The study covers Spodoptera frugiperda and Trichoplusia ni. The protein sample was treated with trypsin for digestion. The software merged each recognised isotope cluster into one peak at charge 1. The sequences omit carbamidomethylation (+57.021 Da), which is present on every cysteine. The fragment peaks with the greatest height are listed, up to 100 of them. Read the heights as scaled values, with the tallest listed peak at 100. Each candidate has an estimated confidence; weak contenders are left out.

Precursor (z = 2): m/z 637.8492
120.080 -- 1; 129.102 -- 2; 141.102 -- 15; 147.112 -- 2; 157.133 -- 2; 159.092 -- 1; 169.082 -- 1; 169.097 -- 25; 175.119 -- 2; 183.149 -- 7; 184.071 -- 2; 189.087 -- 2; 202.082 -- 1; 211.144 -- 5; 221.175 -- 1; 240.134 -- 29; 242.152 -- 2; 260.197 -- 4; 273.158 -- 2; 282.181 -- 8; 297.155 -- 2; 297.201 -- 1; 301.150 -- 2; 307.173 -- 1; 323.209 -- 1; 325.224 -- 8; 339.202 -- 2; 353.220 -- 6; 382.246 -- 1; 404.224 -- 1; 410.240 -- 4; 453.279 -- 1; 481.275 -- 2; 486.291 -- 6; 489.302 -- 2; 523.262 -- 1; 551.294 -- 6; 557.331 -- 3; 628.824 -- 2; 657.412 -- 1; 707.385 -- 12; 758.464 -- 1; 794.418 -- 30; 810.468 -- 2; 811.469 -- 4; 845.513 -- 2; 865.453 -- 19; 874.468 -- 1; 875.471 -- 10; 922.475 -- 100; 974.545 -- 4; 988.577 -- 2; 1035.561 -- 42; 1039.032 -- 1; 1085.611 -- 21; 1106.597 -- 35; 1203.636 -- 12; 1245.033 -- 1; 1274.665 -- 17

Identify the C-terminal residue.
R, arginine.

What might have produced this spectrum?
APALGASGVFASAR (high)

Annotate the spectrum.
175.119: y1, 404.224: y4, 551.294: y5, 707.385: y7, 794.418: y8, 865.453: y9, 922.475: y10, 1035.561: y11, 1106.597: y12, 169.097: b2, 240.134: b3, 353.220: b4, 410.240: b5, 481.275: b6, 141.102: a2, 325.224: a4, 382.246: a5, 242.152: int ALG, 282.181: int PAL, 339.202: int PALG, 120.080: imm(F)

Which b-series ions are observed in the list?
b2, b3, b4, b5 and b6.

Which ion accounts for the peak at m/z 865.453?
You are looking at y9 at m/z 865.453, which corresponds to the last 9 residues (ASGVFASAR), charge 1+.

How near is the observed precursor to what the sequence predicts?
The calculated m/z equals 637.8462; accordingly, the error equals +4.7 ppm.